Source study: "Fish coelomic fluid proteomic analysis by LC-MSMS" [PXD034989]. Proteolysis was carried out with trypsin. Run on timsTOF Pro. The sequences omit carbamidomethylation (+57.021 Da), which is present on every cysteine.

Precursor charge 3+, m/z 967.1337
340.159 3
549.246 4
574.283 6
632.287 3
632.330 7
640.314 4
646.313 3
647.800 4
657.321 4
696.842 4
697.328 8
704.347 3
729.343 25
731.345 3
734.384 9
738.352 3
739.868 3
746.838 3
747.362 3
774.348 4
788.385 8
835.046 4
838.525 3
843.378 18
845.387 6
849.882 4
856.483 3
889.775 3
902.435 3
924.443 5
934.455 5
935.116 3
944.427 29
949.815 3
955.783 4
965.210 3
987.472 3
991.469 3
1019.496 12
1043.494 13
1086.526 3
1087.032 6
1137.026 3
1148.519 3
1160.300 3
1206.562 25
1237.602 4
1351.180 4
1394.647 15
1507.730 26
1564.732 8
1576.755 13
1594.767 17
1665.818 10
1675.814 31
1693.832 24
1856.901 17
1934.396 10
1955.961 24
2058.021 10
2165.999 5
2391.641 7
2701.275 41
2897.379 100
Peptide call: TPPYFKPGMPYDISVYVTNPDDSPAK [99%]
Mods: none
Mass error: +0.2 ppm
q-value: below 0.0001
From protein: Uncharacterized protein (LOC100135918, A0A8C7TXY1)
Position in protein: 356-381
Residues the ladder does not order: T1-P2, P3-K6, P7-M9, P10-Y11, D21-K26
Peak labels:
632.29	y6
729.34	y7
843.38	y8
944.43	y9
1043.49	y10
1206.56	y11
696.84	y13++
2166.00	y20
2701.28	y24
734.38	b6
1019.50	b9
640.31	b11++
1394.65	b12
1507.73	b13
1594.77	b14
1693.83	b15
1856.90	b16
1955.96	b17
1576.76	b14-H2O
1675.81	b15-H2O